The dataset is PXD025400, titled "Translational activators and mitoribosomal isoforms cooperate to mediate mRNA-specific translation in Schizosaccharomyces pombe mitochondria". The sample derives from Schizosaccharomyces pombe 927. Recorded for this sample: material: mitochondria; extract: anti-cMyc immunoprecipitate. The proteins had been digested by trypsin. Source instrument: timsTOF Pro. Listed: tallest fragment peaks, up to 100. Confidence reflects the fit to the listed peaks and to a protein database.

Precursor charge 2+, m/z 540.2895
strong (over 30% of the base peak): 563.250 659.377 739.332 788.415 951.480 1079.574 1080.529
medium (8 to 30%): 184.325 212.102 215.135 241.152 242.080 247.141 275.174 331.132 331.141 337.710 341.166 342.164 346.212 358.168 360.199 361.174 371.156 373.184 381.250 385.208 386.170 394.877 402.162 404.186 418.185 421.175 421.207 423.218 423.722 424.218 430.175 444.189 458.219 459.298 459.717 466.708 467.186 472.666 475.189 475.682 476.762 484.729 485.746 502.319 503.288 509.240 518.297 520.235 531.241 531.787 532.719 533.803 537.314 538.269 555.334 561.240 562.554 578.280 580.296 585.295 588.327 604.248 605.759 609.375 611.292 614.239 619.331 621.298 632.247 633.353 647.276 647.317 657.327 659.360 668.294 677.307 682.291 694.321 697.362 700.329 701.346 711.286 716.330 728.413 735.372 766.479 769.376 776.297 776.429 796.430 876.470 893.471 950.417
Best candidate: KYEAELAAGK
Conf.: very strong, 99%
Modifications: none | Molecular formula: C48H78N12O16 | Calculated mass: 1078.5659 Da | Error: -1.3 ppm | Observed mass: 1078.564 Da | Stretches of unproven order: A8-K10
Peak identities: y3 = 275.174, y4 = 346.212, AELA internal = 385.208, b3-NH3 = 404.186, b3 = 421.207, y5 = 459.298, parent-NH3 2+ = 531.787, y6 = 588.327, b5 = 621.298, y7 = 659.377, y8 = 788.415, y9 = 951.480, parent = 1079.574